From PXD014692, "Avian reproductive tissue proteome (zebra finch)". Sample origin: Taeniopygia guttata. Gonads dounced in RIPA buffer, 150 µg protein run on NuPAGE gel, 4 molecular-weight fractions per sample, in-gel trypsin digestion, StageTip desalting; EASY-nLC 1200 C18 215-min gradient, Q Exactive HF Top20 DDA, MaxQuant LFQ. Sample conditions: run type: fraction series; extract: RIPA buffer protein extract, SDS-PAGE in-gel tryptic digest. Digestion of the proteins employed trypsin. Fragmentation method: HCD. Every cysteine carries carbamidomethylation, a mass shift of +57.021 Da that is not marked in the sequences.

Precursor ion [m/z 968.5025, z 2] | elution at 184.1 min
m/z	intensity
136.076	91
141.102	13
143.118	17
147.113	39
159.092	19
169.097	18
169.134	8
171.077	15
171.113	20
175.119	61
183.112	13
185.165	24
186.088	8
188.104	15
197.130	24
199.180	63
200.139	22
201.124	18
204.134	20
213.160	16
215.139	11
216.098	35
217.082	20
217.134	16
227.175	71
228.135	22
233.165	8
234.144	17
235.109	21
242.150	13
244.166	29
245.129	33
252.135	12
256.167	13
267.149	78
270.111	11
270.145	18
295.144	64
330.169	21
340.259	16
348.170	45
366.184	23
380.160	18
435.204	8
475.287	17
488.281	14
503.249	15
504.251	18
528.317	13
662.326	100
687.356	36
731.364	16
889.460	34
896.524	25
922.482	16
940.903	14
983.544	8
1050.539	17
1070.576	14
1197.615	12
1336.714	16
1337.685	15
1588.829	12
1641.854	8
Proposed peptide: not identified